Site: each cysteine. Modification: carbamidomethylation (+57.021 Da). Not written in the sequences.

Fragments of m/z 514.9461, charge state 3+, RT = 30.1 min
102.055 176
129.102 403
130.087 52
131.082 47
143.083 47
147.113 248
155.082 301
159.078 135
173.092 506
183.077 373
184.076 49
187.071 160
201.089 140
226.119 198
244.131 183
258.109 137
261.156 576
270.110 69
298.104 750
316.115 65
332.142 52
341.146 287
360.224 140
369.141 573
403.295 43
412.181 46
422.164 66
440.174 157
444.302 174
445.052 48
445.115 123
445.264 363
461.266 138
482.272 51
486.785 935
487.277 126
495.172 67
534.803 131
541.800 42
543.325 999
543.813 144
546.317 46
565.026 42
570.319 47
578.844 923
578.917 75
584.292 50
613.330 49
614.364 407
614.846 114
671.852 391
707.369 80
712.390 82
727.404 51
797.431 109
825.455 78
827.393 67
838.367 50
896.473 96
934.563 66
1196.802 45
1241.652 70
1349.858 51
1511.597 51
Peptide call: EADAALGRANITVNK
Reliability: 99%
Modified residues: none
Formula: C64H111N21O23
Mass error: +0.2 ppm
Share of listed intensity explained: 67%
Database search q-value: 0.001
Taxon: Escherichia coli
What each peak is:
147.113  y1+
261.156  y2+
131.082  y2++
360.224  y3+
461.266  y4+
486.785  y9++
543.325  y10++
578.844  y11++
614.364  y12++
201.089  b2+
316.115  b3+
129.102  y1-H2O+
130.087  y1-NH3+
244.131  y2-NH3+
183.077  b2-H2O+
298.104  b3-H2O+
369.141  b4-H2O+
440.174  b5-H2O+
102.055  a1+
173.092  a2+
143.083  internal-AA
159.078  internal-AD-CO
187.071  internal-AD
258.109  internal-ADA

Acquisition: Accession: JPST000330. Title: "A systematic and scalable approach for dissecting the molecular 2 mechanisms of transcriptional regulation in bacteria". Material from Escherichia coli was analysed. enzyme=trypsin. Fragmentation was carried out by HCD, with LTQ Orbitrap Elite as the instrument.